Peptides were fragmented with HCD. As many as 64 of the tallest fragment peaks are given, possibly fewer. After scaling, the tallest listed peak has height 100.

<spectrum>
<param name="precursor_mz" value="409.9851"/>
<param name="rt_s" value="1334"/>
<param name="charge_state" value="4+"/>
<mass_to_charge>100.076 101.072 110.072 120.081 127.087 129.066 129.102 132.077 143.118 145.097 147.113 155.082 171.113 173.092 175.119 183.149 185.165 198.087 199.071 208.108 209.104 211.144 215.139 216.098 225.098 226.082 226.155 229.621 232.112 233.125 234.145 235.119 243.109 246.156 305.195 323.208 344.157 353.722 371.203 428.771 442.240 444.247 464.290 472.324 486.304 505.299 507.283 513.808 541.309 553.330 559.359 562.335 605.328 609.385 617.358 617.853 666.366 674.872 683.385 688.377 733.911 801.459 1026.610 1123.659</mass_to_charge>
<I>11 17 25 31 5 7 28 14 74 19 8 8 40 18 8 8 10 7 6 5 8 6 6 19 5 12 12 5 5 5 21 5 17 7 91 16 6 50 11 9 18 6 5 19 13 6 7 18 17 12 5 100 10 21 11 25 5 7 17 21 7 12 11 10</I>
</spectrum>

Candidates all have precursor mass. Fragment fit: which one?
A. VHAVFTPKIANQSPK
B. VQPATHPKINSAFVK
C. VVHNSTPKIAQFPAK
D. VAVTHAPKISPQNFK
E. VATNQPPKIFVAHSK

The peptide is VATNQPPKIFVAHSK (E). Match counts for b and y ions: 1 for A, 2 for B, 1 for C, 3 for D and 14 for E.

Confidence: 0.99
Matched peaks: 147.113 y1, 234.145 y2, 371.203 y3, 442.240 y4, 541.309 y5, 688.377 y6, 801.459 y7, 1026.610 y9, 513.808 y9^2, 1123.659 y10, 562.335 y10^2, 683.385 y12^2, 733.911 y13^2, 171.113 b2, 129.102 y1-18, 505.299 y9-17^2, 553.330 y10-18^2, 617.358 y11-18^2, 617.853 y11-17^2, 674.872 y12-17^2, 143.118 a2, 145.097 int AT-28, 155.082 int AT-18, 173.092 int AT, 198.087 int TN-18, 209.104 int AH, 216.098 int TN, 225.098 int HS, 226.155 int PK, 243.109 int NQ, 323.208 int PPK, 344.157 int TNQ, 486.304 int PKIF, 101.072 immonium Q, 110.072 immonium H, 120.081 immonium F